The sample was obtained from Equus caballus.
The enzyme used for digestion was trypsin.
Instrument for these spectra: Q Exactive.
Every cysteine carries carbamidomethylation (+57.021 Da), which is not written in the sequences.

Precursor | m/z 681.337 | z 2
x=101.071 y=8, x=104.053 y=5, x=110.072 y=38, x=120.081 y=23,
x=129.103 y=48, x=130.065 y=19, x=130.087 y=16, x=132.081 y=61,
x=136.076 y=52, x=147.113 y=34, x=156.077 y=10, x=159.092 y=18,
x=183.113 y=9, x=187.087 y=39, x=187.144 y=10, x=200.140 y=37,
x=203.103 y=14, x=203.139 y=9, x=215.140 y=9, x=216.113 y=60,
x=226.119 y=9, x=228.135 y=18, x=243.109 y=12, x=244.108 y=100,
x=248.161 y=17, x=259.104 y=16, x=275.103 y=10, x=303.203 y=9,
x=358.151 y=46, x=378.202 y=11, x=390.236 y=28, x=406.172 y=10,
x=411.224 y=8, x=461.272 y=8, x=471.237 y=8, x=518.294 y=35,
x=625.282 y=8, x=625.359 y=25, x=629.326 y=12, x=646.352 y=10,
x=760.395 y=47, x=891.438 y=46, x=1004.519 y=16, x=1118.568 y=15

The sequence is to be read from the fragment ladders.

For precursor m/z 681.337 and charge 2+: neutral mass 1360.659 Da.

y series (read from the C-terminus; start 19.018, water plus a proton):
y1 147.113: +128.095 = K
y? 303.203: +156.090 = a gap that may be R, or G + V (this step gives no order)
y? 390.236: +87.033 = S
y? 461.272: +71.036 = A
y? 518.294: +57.022 = G
y? 646.352: +128.058 = Q
y? 760.395: +114.043 = N
y? 891.438: +131.043 = M
y? 1004.519: +113.081 = L/I
y? 1118.568: +114.049 = N
How far from the last y ion to MH+? 243.10 = a gap that may be D + Q, or E + N, or G + W (this step gives no order)

b series (read from the N-terminus; start 1.007, a proton):
b2 244.108: +243.101 = a gap that may be D + Q, or E + N, or G + W (this step gives no order)
b3 358.151: +114.043 = N
b4 471.237: +113.086 = L/I

The steps fix <243.101>NLMNQGAS<156.090>K, where a mass stands for residues that they leave open. L = Leu or Ile.

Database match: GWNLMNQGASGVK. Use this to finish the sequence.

GW weighs 243.101, for the gap of 243.101.
GV weighs 156.090, for the gap of 156.090.
Peptide mass: 1360.656 Da (calculated).

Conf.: 0.99
Marked peaks:
- 147.11: y1
- 303.20: y3
- 390.24: y4
- 461.27: y5
- 518.29: y6
- 646.35: y7
- 760.40: y8
- 891.44: y9
- 1004.52: y10
- 1118.57: y11
- 244.11: b2
- 358.15: b3
- 471.24: b4
- 129.10: y1-H2O
- 130.09: y1-NH3
- 629.33: y7-NH3
- 216.11: a2
- 200.14: internal NL-CO
- 228.14: internal NL
- 243.11: internal NQ
- 101.07: Imm-Q
- 104.05: Imm-M
- 159.09: Imm-W